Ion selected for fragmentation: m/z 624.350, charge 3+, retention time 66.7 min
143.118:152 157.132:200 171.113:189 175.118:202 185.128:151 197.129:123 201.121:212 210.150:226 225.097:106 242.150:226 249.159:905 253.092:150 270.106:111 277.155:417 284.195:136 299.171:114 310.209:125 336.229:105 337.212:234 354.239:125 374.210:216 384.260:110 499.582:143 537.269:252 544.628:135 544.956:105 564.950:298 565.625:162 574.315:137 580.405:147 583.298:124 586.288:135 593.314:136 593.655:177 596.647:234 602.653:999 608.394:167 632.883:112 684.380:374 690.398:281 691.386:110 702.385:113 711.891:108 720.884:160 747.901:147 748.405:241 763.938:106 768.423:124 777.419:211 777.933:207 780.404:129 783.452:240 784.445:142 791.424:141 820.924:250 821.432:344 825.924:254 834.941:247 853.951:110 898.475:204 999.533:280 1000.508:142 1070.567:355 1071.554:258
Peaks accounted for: 175.12 y1+ +R | 374.21 y3+ +AQ | 684.38 y6+ +QT[Dehydrated]V | 783.45 y7+ +V | 898.48 y8+ +D | 999.53 y9+ +T | 1070.57 y10+ +A | 277.16 b2+ +LY | 249.16 a2+ | 242.15 int. GLA | 284.20 int. IGL | 299.17 int. VAQ
Candidate sequences:
1. LYIGLAGLATDVQT[Dehydrated]VAQR (prob. 35%)
Observed mass: 1870.028 Da

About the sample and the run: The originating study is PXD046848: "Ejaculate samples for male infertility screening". Organism of origin: Homo sapiens. The proteins were cleaved with trypsin. Measurements were performed with Q Exactive HF as the instrument.